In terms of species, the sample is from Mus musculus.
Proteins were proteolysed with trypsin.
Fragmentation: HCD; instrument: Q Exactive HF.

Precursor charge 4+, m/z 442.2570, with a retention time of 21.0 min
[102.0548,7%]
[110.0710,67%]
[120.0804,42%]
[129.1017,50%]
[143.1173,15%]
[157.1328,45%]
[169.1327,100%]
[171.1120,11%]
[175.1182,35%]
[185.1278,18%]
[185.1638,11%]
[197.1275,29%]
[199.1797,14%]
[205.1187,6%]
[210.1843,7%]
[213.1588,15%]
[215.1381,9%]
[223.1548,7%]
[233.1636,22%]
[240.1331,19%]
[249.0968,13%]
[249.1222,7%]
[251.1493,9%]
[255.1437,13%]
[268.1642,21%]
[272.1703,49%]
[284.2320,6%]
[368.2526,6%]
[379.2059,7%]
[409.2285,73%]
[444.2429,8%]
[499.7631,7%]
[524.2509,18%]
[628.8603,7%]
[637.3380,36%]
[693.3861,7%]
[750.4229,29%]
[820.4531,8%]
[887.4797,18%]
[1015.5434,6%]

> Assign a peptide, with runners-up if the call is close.
PVALEKLQHLLDHPR
Match confidence: very high

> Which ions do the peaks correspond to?
102.0548	immonium E
110.0710	immonium H
143.1173	int VA-CO
157.1328	int AL-CO
169.1327	a2
171.1120	int VA
175.1182	y1
185.1278	int AL
197.1275	b2
205.1187	y3(2+)
223.1548	int HL-CO
251.1493	int HL
255.1437	y2-NH3
268.1642	b3
272.1703	y2
379.2059	int LQH
409.2285	y3
444.2429	y7(2+)
499.7631	y8-NH3(2+)
524.2509	y4
628.8603	y10(2+)
637.3380	y5
693.3861	y11(2+)
750.4229	y6
887.4797	y7
1015.5434	y8